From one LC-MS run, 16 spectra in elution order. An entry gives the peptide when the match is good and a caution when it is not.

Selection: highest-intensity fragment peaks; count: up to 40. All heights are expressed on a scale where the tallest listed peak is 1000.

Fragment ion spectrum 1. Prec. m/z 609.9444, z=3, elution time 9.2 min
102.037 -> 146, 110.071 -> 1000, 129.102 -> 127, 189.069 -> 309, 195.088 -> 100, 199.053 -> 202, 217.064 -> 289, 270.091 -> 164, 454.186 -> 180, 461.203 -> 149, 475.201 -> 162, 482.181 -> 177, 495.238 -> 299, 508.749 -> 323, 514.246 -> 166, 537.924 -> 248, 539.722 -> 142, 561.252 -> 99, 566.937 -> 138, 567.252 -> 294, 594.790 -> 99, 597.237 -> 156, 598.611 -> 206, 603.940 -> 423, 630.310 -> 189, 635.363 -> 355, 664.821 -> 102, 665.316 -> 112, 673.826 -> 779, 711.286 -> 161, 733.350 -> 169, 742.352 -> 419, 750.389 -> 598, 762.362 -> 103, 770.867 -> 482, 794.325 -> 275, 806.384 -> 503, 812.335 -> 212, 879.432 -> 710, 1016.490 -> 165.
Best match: (+26.02)-CSAGHSAATHEDFNRAK
Posterior probability: 0.80
Next best: another sequence or form (confidence 0.20)
Peak labels:
a1	102.037
Imm-H	110.071
y1-H2O	129.102
a2	189.069
internal GH	195.088
b2-H2O	199.053
b2	217.064
b3-H2O	270.091
a5	454.186
b10²⁺	475.201
b5	482.181
y8²⁺	508.749
y14³⁺	514.246
y15³⁺	537.924
b11²⁺	539.722
y16³⁺	566.937
y10²⁺	594.790
b12²⁺	597.237
precursor-H2O³⁺	603.940
y11²⁺	630.310
y5	635.363
y12-H2O²⁺	664.821
y12-NH3²⁺	665.316
y12²⁺	673.826
b8	711.286
y13²⁺	742.352
y6	750.389
y14²⁺	770.867
b9-H2O	794.325
y15²⁺	806.384
b9	812.335
y7	879.432
y8	1016.490

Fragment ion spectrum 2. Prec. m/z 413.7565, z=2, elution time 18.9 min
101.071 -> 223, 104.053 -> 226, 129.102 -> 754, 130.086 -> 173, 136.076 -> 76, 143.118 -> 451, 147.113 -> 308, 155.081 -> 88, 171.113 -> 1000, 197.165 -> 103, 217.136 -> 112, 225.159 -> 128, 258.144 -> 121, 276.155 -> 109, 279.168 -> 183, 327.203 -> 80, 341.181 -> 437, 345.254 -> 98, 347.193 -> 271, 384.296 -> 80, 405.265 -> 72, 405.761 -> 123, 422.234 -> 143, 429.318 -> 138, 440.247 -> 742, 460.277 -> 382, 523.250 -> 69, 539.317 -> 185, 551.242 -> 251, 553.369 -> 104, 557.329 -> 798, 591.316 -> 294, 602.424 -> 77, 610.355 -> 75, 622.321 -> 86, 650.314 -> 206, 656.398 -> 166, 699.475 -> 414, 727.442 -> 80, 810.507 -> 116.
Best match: VAVPDKVV
Posterior probability: 0.99
Peak labels:
a2	143.118
b2	171.113
y5²⁺	279.168
internal PDK	341.181
y3	345.254
y4	460.277
y5-H2O	539.317
y5	557.329
b6	610.355
y6	656.398
y7	727.442

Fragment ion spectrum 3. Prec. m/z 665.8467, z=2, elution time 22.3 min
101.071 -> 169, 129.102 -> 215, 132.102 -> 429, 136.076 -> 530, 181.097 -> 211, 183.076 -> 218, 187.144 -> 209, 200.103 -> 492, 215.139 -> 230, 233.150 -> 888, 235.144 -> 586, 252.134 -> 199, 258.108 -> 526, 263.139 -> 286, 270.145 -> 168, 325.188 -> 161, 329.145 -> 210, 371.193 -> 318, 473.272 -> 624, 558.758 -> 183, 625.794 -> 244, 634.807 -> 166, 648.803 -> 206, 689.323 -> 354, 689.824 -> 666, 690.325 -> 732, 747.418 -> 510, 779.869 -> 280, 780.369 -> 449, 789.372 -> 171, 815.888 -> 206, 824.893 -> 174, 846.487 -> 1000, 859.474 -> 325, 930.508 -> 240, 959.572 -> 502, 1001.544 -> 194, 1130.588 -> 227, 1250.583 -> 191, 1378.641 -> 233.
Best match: AQEAAGCILPTAGK selected as M+1
Posterior probability: 0.90
Peak labels:
Imm-Q	101.071
y1-H2O	129.102
b2-NH3	183.076
b2	200.103
b3	329.145
y5	473.272
y9	859.474
y10	930.508
y11	1001.544
y12	1130.588

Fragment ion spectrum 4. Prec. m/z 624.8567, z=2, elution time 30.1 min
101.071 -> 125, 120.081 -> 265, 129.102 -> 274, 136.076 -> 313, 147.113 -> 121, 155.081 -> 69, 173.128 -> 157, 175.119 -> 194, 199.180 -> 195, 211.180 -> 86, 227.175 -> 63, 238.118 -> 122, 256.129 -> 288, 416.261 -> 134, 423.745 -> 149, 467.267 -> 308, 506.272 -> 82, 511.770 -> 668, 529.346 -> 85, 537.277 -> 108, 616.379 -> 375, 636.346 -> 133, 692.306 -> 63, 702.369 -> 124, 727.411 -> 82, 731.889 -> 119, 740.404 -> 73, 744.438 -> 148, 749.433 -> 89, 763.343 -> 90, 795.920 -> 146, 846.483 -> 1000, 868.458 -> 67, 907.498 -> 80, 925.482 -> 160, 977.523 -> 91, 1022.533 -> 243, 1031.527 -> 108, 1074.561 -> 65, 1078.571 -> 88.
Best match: ILPGSC(+71.04)YIALK
Posterior probability: 0.35
Next best: another sequence or form (confidence 0.65)
Peak labels:
y1-H2O	129.102
Imm-Y	136.076
y1	147.113
a2	199.180
b2	227.175
y9²⁺	511.770
internal PGSC(+71.04)YI	692.306
y7	868.458
y8	925.482
y9	1022.533

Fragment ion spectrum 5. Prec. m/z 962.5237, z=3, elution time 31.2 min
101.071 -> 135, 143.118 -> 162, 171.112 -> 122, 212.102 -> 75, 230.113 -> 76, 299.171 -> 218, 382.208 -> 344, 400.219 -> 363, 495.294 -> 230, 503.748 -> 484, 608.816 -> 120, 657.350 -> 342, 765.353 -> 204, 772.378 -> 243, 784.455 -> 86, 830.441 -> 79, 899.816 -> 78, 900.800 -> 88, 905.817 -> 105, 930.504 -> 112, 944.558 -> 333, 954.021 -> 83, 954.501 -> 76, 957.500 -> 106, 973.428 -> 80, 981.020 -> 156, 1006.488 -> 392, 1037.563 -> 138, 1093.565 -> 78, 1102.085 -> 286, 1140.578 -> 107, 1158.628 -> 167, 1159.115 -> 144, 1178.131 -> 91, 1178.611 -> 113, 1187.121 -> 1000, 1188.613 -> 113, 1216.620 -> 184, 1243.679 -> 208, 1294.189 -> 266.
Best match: AVQTIGIEITSIKDVTPIPHN(+0.98)GCRPPK
Posterior probability: 0.98
Peak labels:
Imm-Q	101.071
a2	143.118
b2	171.112
internal QT-H2O	212.102
internal QT	230.113
b3	299.171
b4-H2O	382.208
b4	400.219
b5-H2O	495.294
y9²⁺	503.748
y11²⁺	608.816
y6	657.350
y7	772.378
y15²⁺	830.441
y25³⁺	905.817
y17²⁺	930.504
y18²⁺	981.020
y9	1006.488
y19²⁺	1037.563
y20-NH3²⁺	1093.565
y20²⁺	1102.085
y21²⁺	1158.628
y22-H2O²⁺	1178.131
y22-NH3²⁺	1178.611
y22²⁺	1187.121
y11	1216.620
y23²⁺	1243.679
y24²⁺	1294.189

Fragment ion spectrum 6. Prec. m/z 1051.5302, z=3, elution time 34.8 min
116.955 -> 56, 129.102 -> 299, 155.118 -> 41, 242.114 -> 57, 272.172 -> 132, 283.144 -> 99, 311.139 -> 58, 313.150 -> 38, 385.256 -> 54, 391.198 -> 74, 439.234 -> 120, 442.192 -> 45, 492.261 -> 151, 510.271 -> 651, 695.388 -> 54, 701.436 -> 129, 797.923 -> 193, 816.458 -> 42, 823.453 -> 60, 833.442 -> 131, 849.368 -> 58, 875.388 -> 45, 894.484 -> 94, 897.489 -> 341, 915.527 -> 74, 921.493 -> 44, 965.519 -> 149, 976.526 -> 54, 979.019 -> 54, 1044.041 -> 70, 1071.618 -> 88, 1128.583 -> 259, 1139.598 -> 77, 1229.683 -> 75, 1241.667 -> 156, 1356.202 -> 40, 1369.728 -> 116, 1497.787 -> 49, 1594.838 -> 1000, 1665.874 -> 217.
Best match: (+26.02)-NTAEGYNVATDKYEDLLSAGVVDPTKVTR
Posterior probability: 0.35
Next best: another sequence or form (confidence 0.65)
Peak labels:
b2	242.114
b3	313.150
b4	442.192
y6	701.436
y7	816.458
b15²⁺	849.368
b8	875.388
y8	915.527
y10	1071.618
y21²⁺	1139.598
y12	1229.683
y25²⁺	1356.202

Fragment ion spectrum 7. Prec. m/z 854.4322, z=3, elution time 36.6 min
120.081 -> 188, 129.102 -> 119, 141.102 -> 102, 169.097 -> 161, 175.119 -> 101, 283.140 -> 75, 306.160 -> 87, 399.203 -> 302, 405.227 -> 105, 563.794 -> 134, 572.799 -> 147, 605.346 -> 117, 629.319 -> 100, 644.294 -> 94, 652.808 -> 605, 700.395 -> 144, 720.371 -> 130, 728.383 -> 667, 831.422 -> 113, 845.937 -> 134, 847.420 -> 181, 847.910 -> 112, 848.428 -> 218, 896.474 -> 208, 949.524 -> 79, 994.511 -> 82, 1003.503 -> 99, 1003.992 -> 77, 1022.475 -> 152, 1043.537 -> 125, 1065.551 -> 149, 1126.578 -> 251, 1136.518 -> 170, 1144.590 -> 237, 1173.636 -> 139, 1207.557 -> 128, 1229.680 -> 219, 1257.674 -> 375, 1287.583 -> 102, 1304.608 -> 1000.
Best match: TRGWQVPAFTLPANC(+71.04)QDTVVMR
Posterior probability: 0.75
Next best: another sequence or form (confidence 0.25)
Peak labels:
Imm-F	120.081
internal PA-CO	141.102
internal PA	169.097
y1	175.119
internal PAN	283.140
y2	306.160
y3	405.227
b10-H2O²⁺	563.794
b10²⁺	572.799
y5	605.346
b5	629.319
y11-NH3²⁺	644.294
y11²⁺	652.808
y6	720.371
b6	728.383
y7	848.428
b8	896.474
y8	1022.475
b9	1043.537
b10-H2O	1126.578
y9	1136.518
b10	1144.590
y10	1207.557
a11	1229.680
b11	1257.674
y11-NH3	1287.583
y11	1304.608

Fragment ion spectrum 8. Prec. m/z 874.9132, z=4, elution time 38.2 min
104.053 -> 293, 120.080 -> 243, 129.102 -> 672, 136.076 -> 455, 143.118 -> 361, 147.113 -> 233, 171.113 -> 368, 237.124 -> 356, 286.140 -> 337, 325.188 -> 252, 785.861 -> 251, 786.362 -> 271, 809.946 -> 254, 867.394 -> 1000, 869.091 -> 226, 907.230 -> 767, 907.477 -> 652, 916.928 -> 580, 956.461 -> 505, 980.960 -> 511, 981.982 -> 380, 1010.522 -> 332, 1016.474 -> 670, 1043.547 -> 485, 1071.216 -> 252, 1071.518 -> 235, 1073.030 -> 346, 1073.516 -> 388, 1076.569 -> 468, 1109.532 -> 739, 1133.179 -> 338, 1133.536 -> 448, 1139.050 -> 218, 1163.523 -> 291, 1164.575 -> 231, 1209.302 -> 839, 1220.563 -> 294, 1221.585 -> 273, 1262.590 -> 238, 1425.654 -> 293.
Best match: VADATGDPKAMYMLAQVYYTRGDEAQGDSLMK selected as M+1
Posterior probability: 0.90
Peak labels:
Imm-M	104.053
y1-H2O	129.102
Imm-Y	136.076
a2	143.118
y1	147.113
b2	171.113
b3	286.140
y14²⁺	785.861
y14²⁺ M+1	786.362
y15²⁺	867.394
y16²⁺	916.928
y17²⁺	980.960
y18²⁺	1016.474
y19²⁺	1073.030
b12	1220.563

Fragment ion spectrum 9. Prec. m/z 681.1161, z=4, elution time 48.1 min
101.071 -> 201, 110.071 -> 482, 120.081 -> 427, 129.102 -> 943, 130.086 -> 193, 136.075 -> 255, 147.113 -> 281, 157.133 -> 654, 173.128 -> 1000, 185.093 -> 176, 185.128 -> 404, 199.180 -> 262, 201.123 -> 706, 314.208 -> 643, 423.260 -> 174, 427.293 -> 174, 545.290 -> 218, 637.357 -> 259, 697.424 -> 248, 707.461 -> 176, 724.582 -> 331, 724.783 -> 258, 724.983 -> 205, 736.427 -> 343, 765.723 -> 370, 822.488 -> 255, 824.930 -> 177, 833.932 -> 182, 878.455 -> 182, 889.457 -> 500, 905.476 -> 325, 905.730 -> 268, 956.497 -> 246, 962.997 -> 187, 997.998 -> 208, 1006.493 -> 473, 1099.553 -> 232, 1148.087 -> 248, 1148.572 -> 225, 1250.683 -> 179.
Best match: SIIIPSVSFEDT(-18.01)TVEDAIDYLRKK
Posterior probability: 0.30
Next best: SIIIPSVSFEDTT(-18.01)VEDAIDYLRKK (confidence 0.30); SIIIPSVSFED(-18.01)TTVEDAIDYLRKK (confidence 0.10); SIIIPSVSFE(-18.01)DTTVEDAIDYLRKK (confidence 0.05); another sequence or form (confidence 0.25)
The site of the modification is ambiguous.
Peak labels for the leading candidate:
Imm-F	120.081
y1-H2O	129.102
y1-NH3	130.086
Imm-Y	136.075
y1	147.113
internal AI-CO	157.133
a2	173.128
internal PS	185.093
internal AI	185.128
b2	201.123
b3	314.208
b4	427.293
y5	707.461
y20³⁺	765.723
y6	822.488
y14²⁺	824.930
y15²⁺	889.457
y16²⁺	962.997
y17-NH3²⁺	997.998
y17²⁺	1006.493
y19²⁺	1099.553
y20²⁺	1148.087
y10	1250.683

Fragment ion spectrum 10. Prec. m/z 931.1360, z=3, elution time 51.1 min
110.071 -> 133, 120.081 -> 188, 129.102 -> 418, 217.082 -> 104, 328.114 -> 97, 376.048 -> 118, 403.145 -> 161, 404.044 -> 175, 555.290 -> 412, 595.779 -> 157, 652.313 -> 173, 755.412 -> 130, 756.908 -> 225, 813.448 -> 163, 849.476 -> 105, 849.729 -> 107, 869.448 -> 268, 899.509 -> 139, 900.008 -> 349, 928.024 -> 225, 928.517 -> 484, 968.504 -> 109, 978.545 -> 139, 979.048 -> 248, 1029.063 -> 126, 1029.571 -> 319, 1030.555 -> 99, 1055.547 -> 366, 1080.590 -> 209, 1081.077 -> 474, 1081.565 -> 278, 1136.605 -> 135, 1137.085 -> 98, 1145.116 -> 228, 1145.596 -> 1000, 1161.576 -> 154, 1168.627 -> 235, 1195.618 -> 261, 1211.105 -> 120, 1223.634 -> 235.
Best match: DTEGVECTTGPLGQGIAN(+0.98)AVGFALSARR
Posterior probability: 0.40
Next best: DTEGVECTTGPLGQGIANAVGFALSARR selected as M+1 (confidence 0.35); DTEGVECTTGPLGQ(+0.98)GIANAVGFALSARR (confidence 0.10)
Either deamidation, or the instrument picked a heavier isotope.
Peak labels for the leading candidate:
Imm-F	120.081
b2	217.082
b3-H2O	328.114
b4	403.145
y18²⁺	900.008
y19²⁺	928.517
y20²⁺	979.048
y21²⁺	1029.571
y22²⁺	1081.077
y23-H2O²⁺	1136.605
y23-NH3²⁺	1137.085
y23²⁺	1145.596
y25²⁺	1223.634

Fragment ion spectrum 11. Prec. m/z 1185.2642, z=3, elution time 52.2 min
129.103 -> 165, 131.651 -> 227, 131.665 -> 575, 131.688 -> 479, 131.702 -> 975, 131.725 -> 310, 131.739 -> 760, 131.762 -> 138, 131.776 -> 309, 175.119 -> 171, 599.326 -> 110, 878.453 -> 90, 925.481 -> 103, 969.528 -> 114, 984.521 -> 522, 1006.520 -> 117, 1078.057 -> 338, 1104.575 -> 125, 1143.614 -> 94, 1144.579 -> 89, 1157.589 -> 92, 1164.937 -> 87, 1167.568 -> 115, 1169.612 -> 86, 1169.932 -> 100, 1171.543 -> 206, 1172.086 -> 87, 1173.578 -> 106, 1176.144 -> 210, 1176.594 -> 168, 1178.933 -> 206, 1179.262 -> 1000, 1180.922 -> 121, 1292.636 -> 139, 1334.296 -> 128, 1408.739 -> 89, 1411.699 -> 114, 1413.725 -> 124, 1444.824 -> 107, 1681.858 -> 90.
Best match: MVNAADLIGREVESLRQESNELEQIHMALTR selected as M+1
Posterior probability: 0.30
Next best: MVN(+0.98)AADLIGREVESLRQESNELEQIHMALTR (confidence 0.20); another sequence or form (confidence 0.50)
Peak labels for the leading candidate:
y1	175.119
y8	969.528
b18²⁺	1006.520
y18²⁺	1078.057
precursor-H2O³⁺	1178.933
precursor-NH3³⁺	1179.262
b23²⁺	1292.636

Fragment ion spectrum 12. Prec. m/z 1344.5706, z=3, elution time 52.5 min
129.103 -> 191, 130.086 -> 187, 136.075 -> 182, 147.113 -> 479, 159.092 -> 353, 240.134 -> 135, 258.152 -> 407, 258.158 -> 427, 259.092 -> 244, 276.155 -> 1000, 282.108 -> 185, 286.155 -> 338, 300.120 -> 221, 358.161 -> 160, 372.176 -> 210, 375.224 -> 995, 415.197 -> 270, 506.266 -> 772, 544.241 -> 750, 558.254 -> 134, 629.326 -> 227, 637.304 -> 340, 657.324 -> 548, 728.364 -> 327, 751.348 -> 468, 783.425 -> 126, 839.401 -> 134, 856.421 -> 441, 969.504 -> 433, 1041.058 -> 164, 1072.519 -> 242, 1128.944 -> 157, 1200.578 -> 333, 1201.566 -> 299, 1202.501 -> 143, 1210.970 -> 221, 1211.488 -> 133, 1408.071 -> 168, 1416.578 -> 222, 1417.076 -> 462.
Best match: WVEEIAQLCQPDSIYW(+15.99)CNGS(-18.01)QEENDELCNMMVEK
Posterior probability: 0.35
Next best: another sequence or form (confidence 0.65)
Peak labels:
y1-H2O	129.103
y1-NH3	130.086
Imm-Y	136.075
y1	147.113
Imm-W	159.092
a2	258.158
internal EE	259.092
y2	276.155
internal PDS-H2O	282.108
b2	286.155
internal PDS	300.120
internal VEE	358.161
internal EEI	372.176
y3	375.224
b3	415.197
y4	506.266
b4	544.241
a5	629.326
y5	637.304
b5	657.324
b6	728.364
y6	751.348
b7-NH3	839.401
b7	856.421
b8	969.504
b9	1072.519
y19²⁺	1128.944
b10	1200.578
y24²⁺	1416.578
y24²⁺ M+1	1417.076

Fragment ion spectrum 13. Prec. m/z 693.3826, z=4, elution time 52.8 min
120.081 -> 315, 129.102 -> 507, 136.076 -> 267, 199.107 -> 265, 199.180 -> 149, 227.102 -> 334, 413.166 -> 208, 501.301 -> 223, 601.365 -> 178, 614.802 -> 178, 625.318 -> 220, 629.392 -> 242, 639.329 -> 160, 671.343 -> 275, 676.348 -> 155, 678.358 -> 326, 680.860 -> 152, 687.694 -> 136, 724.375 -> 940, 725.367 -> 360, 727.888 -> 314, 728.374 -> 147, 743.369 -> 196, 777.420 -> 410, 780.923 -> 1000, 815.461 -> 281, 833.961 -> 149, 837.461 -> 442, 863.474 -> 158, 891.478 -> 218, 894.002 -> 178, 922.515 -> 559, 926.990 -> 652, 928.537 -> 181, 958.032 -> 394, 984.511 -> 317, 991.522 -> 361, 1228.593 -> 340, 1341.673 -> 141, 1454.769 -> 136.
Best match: SALQNAASIAGLLLSTECVIADKPEKK
Posterior probability: 0.40
Next best: another sequence or form (confidence 0.60)
Peak labels:
y1-H2O	129.102
internal PE-CO	199.107
internal PE	227.102
y4	501.301
y5	629.392
y12²⁺	680.860
y13²⁺	724.375
b8	743.369
y14²⁺	780.923
y7	815.461
y15²⁺	837.461
y16²⁺	894.002
y17²⁺	922.515
y8	928.537
y18²⁺	958.032
b11	984.511

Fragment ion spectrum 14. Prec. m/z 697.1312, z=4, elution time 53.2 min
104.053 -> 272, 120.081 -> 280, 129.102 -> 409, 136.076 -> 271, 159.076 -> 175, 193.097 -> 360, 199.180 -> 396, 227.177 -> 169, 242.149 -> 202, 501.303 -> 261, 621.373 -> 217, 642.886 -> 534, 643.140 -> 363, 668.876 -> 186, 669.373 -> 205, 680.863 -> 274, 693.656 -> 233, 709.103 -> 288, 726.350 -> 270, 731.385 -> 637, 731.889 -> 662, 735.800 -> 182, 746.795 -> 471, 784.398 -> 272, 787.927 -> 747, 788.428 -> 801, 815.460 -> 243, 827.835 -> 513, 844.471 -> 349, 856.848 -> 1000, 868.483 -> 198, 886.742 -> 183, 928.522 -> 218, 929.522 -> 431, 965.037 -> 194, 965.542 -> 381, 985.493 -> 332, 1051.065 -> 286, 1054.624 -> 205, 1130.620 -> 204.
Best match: SALQN(+0.98)AASIAGLLLTTECVIADKPEKK
Posterior probability: 0.60
Next best: SALQ(+0.98)NAASIAGLLLTTECVIADKPEKK (confidence 0.25); another sequence or form (confidence 0.15)
The site of the modification is ambiguous.
Peak labels for the leading candidate:
y1-H2O	129.102
b2	159.076
y4-H2O²⁺	242.149
y4	501.303
y12²⁺	680.863
y13²⁺	731.385
y13²⁺ M+1	731.889
y14²⁺	787.927
y14²⁺ M+1	788.428
y7	815.460
y15²⁺	844.471
y17²⁺	929.522
y18²⁺	965.037
y18²⁺ M+1	965.542
b11	985.493
y10	1130.620

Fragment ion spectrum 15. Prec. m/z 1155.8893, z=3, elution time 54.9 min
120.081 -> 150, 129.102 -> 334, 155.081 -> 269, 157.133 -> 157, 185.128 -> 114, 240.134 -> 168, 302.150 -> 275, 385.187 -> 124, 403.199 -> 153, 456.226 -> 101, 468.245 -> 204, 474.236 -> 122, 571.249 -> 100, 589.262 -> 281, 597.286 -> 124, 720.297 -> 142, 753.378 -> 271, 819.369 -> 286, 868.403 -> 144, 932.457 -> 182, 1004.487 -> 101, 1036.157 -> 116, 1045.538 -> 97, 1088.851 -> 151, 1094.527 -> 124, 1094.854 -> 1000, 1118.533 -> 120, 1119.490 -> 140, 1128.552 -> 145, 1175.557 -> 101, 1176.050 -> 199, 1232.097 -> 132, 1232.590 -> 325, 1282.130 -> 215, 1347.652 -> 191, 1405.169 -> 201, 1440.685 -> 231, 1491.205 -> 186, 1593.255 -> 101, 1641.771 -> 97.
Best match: IAPGFTADMVLLDDDFNTC(+71.04)KVFIDGVEKYSA
Posterior probability: 0.35
Next best: another sequence or form (confidence 0.65)
Peak labels:
Imm-F	120.081
a2	157.133
b2	185.128
internal PGF	302.150
internal PGFT	403.199
y4	468.245
internal PGFTA	474.236
internal PGFTAD	589.262
y5	597.286
y7	753.378
y8	868.403
y10	1128.552
y20²⁺	1175.557
y20²⁺ M+1	1176.050
y21²⁺	1232.097
y21²⁺ M+1	1232.590
b27-NH3²⁺	1491.205

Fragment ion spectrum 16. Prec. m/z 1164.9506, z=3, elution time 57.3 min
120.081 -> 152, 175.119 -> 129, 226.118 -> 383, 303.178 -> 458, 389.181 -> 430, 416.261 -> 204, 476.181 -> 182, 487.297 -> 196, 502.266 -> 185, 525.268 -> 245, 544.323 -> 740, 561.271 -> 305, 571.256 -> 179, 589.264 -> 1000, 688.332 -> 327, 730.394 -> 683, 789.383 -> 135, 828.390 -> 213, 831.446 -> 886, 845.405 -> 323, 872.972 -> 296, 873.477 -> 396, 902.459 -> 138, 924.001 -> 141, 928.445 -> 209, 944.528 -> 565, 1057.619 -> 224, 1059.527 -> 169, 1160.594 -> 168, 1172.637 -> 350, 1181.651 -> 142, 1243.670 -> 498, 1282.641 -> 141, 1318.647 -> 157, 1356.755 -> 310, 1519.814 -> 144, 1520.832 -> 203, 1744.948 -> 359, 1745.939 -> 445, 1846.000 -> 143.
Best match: LGDMGIPAATEFLDTITPQYIADLITWGAIGAR selected as M+2
Posterior probability: 0.90
Peak labels:
Imm-F	120.081
y1	175.119
internal PQ	226.118
y3	303.178
internal PQY	389.181
y4	416.261
y5	487.297
internal PQYI	502.266
y6	544.323
internal PQYIAD	688.332
y7	730.394
y8	831.446
y16²⁺	872.972
y16²⁺ M+1	873.477
y9	944.528
y10	1057.619
y11	1172.637
y12	1243.670
y13	1356.755
y14	1519.814
y16	1744.948
y16 M+1	1745.939
y17	1846.000

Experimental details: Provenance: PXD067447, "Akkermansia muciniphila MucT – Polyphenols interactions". Species: Akkermansia muciniphila ATCC BAA-835. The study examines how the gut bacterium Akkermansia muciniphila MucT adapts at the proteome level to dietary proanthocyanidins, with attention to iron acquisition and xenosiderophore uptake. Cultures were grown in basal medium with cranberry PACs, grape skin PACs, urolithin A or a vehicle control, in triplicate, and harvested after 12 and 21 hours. Experimental condition: strain: MucT (ATCC BAA-835); material: cells; medium: basal medium; treatment: vehicle control; time: 21 h. The protein sample was treated with trypsin for digestion. The spectra come from Orbitrap Exploris 480, and fragmentation was by HCD.